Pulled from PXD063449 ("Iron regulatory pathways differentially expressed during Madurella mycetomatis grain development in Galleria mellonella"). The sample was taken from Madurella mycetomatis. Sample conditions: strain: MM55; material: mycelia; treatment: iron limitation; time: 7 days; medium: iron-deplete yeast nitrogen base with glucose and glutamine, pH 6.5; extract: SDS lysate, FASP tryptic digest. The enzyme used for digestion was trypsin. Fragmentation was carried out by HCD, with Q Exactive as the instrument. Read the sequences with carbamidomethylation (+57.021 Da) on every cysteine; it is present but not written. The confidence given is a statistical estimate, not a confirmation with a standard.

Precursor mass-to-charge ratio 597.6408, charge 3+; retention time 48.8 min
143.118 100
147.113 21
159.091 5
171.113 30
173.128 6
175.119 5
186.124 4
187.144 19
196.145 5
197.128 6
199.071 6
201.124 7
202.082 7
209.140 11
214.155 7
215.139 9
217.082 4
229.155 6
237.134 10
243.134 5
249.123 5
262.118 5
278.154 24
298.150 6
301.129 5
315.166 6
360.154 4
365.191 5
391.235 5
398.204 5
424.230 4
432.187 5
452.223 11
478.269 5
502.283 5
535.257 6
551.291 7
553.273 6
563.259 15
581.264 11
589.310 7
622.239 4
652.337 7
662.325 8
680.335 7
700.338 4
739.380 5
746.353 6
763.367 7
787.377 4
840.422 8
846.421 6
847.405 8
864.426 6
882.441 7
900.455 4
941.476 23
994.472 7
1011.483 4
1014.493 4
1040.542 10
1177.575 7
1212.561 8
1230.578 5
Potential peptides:
* GLESGGIHVTTFNSIMK (0.99)
Modifications: none
Molecular formula: C78H127N21O25S
Calculated monoisotopic mass: 1789.9033 Da
Precursor error: -1.5 ppm
Matched intensity: 55%
Bond coverage: 10 of 16
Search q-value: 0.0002
Protein match: Actin (MMYC01_205364, A0A175W1E5)
Position in protein: 268-284
Observed mass: 1789.901 Da
Residues whose order the peaks leave open: G1-L2, E3-I7, F12-N13
Peak assignments: 147.11 (y1 +K), 278.15 (y2 +M), 391.24 (y3 +I), 478.27 (y4 +S), 739.38 (y6 +FN), 840.42 (y7 +T), 941.48 (y8 +T), 1040.54 (y9 +V), 589.31 (y10++ +H), 171.11 (b2 +GL), 143.12 (a2), 173.13 (int(VT-CO)), 199.07 (int(ES-H2O)), 201.12 (int(VT)), 202.08 (int(NS)), 209.14 (int(HV-CO)), 215.14 (int(LE-CO)), 217.08 (int(ES)), 237.13 (int(HV)), 243.13 (int(LE)), 249.12 (int(TF)), 262.12 (int(FN)), 315.17 (int(NSI)), 365.19 (int(GGIH))